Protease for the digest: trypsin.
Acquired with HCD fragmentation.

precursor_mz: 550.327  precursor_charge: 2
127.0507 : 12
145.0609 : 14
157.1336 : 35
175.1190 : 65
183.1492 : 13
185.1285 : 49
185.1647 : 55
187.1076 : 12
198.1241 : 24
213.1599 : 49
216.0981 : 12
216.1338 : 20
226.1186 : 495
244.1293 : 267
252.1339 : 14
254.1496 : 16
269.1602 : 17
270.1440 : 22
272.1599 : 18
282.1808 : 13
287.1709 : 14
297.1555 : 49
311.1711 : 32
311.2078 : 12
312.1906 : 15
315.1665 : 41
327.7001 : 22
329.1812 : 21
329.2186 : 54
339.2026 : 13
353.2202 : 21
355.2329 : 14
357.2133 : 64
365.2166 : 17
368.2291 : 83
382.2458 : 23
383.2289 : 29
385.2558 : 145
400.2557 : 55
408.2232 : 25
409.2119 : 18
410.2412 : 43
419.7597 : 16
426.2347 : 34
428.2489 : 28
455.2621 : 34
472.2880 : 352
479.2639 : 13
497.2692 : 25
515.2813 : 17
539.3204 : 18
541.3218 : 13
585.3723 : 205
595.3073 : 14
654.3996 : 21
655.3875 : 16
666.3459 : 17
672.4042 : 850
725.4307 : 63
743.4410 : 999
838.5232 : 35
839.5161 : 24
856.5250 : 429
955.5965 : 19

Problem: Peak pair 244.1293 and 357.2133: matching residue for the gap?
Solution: The residue matching the gap of 113.0840 is leucine or isoleucine (L/I), residue mass 113.0841.

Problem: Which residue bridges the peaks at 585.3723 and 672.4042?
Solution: Observed 87.0319, residue mass 87.0320, matched to serine (S).

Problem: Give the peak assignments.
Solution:
b2-H2O+	127.0507
b2+	145.0609
internal LA-CO	157.1336
y1+	175.1190
internal LA	185.1285
internal VL-CO	185.1647
internal SV	187.1076
internal VL	213.1599
a3+	216.1338
b3-H2O+	226.1186
b3+	244.1293
internal LAS-H2O	254.1496
internal LAS	272.1599
y6-H2O++	327.7001
a4+	329.2186
b4-H2O+	339.2026
b4+	357.2133
y3-NH3+	368.2291
y3+	385.2558
a5+	400.2557
b5-H2O+	410.2412
y8-H2O++	419.7597
b5+	428.2489
y4-NH3+	455.2621
y4+	472.2880
b6-H2O+	497.2692
b6+	515.2813
parent-H2O++	541.3218
y5+	585.3723
y6-H2O+	654.3996
y6+	672.4042
y7-H2O+	725.4307
y7+	743.4410
y8+	856.5250
y9+	955.5965

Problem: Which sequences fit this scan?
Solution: GSVLASLSPLR (0.99)

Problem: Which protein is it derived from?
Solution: Protein FAM90A1 (FAM90A1, Q86YD7), residues 177 to 187 (other genes whose proteins hold it: 20).